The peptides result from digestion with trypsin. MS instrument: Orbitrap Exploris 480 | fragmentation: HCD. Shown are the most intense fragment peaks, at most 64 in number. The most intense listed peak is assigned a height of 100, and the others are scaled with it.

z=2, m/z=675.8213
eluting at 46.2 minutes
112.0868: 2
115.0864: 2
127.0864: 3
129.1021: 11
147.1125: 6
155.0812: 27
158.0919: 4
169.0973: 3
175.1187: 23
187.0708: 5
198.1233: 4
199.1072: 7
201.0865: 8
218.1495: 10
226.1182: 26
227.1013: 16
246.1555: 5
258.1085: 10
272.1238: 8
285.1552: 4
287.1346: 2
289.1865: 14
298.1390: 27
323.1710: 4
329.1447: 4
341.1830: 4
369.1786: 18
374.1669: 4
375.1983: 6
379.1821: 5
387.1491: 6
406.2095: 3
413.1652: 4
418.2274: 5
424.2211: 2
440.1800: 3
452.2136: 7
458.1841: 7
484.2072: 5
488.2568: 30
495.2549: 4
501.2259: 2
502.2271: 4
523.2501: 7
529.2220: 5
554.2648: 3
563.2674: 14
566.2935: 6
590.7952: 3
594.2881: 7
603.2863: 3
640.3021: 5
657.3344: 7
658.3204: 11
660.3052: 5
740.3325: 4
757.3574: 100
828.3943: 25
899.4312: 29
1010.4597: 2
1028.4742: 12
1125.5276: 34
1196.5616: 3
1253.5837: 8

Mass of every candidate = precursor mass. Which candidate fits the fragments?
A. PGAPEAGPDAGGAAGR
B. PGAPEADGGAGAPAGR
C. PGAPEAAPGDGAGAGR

The answer is C. Tally of matched b and y ions: 14 for A, 13 for B and 19 for C.

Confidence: 0.99
Marked peaks:
ion	m/z
y1	175.1187
y6	488.2568
y7	603.2863
y8	660.3052
y9	757.3574
y9++	379.1821
y10	828.3943
y11	899.4312
y12	1028.4742
y13	1125.5276
y13++	563.2674
y14	1196.5616
y15	1253.5837
b2	155.0812
b3	226.1182
b4	323.1710
b5	452.2136
b6	523.2501
b7	594.2881
y1-NH3	158.0919
y9-NH3	740.3325
y12-H2O	1010.4597
y13-H2O++	554.2648
a2	127.0864
a3	198.1233
a5	424.2211
a6	495.2549
a7	566.2935
int. AP	169.0973
int. PE-CO	199.1072
int. EA	201.0865
int. PE	227.1013
int. EAA	272.1238
int. APE	298.1390
int. APEA	369.1786
immonium R-NH3	112.0868